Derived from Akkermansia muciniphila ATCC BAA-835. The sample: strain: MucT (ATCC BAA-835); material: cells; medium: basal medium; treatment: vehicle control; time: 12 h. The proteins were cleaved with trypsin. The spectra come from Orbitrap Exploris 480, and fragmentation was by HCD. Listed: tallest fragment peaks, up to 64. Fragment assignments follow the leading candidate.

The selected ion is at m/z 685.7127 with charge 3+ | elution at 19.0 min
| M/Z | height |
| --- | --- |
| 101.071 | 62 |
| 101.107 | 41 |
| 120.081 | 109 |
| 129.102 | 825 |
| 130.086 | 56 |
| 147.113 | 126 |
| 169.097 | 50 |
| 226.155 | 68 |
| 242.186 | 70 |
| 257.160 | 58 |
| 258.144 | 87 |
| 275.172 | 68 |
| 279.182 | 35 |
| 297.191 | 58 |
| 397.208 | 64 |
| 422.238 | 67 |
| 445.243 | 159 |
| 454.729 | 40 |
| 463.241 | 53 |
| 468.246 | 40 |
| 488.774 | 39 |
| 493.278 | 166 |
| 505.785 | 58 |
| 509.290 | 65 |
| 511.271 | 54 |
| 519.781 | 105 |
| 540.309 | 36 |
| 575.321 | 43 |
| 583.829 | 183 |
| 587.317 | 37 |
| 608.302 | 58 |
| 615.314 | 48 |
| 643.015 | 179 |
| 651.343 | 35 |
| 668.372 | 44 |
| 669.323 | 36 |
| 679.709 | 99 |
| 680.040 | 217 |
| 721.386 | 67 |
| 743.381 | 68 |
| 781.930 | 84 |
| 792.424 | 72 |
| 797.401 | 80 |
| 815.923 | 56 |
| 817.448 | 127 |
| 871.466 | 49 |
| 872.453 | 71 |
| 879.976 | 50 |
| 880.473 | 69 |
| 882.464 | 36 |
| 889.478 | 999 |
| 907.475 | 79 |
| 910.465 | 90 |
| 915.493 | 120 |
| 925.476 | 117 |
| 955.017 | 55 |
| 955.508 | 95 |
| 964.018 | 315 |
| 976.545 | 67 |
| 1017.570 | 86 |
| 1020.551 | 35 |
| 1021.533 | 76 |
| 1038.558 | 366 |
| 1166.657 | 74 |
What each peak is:
ion	m/z
y1	147.113
y2	275.172
y3	422.238
y4	493.278
y5	608.302
y6	721.386
y7	792.424
y8	889.478
y8²⁺	445.243
y9	1017.570
y9²⁺	509.290
y14²⁺	815.923
y15²⁺	879.976
y16²⁺	915.493
y17²⁺	964.018
y17³⁺	643.015
b2	226.155
b3	297.191
b5	540.309
b6	668.372
b8	925.476
b8²⁺	463.241
b9	1038.558
b9²⁺	519.781
b10	1166.657
b10²⁺	583.829
b14²⁺	781.930
b15²⁺	817.448
b17²⁺	955.017
y1-H2O	129.102
y1-NH3	130.086
y2-H2O	257.160
y2-NH3	258.144
y8-H2O	871.466
y8-NH3	872.453
y17-NH3²⁺	955.508
b3-H2O	279.182
b6-NH3	651.343
b8-H2O	907.475
b8-NH3²⁺	454.729
b9-H2O	1020.551
b9-NH3	1021.533
b9-NH3²⁺	511.271
b10-NH3²⁺	575.321
b16-NH3²⁺	882.464
a1	101.107
parent-H2O³⁺	679.709
parent-NH3³⁺	680.040
internal PA	169.097
internal LK	242.186
internal PALD	397.208
internal PALDA	468.246
internal PALDAF	615.314
internal PAKDQE	669.323
imm(Q)	101.071
imm(F)	120.081
y15²⁺ iso1	880.473
Ranking:
#1 KPAKDQEQLKPALDAFQK - 0.99
PTMs: none
Calculated monoisotopic mass: 2054.1160 Da
Precursor error: +0.1 ppm
Share of listed intensity explained: 94%
Cleavages seen: 16 of 17
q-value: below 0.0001
Protein's organism: Akkermansia muciniphila
Observed mass: 2054.116 Da
Stretches of unproven order: E7-Q8